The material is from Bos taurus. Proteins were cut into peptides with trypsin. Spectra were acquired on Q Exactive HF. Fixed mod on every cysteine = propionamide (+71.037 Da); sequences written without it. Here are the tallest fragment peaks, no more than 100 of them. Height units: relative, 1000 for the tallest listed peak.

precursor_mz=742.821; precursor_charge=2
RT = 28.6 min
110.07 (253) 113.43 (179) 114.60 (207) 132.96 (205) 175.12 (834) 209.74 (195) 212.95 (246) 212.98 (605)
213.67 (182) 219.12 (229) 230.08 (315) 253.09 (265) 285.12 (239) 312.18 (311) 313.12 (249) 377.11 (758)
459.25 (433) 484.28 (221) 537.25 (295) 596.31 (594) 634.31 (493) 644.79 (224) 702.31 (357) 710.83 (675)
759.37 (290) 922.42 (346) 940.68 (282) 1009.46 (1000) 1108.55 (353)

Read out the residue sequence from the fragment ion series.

The precursor, m/z 742.821 with charge state 2+, has neutral mass 1483.627 Da.

y ladder (C-terminus first), start = water + proton (19.018):
y1 175.12: +156.10 = R
y2 312.18: +137.06 = H
y3 459.25: +147.07 = F
y4 596.31: +137.06 = H
y5 759.37: +163.06 = Y
y6 922.42: +163.05 = Y
y7 1009.46: +87.04 = S
y8 1108.55: +99.09 = V
The last y ion falls 376.08 short of MH+, which corresponds to an unread stretch

With a proton (1.007) as the starting point, the b ladder from the N-terminus reads:
b2 230.08: +229.07 = maybe D + N; order not shown
b3 377.11: +147.03 = M(+15.99)

Reading, N- to C-terminus: <229.07>M[+15.9949]VSYYHFHR (unresolved stretches are given as masses).

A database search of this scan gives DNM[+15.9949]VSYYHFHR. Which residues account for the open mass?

Gap 229.07 -> DN (229.070)
The whole peptide comes to 1483.630 Da, against 1483.627 measured.

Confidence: 0.99
Ions assigned:
imm H 110.07
y1 175.12
b2 230.08
y2 312.18
b3-CH4SO 313.12
b3 377.11
y3 459.25
y4 596.31
prec-CH4SO(2+) 710.83
y5 759.37
y6 922.42
y7 1009.46
y8 1108.55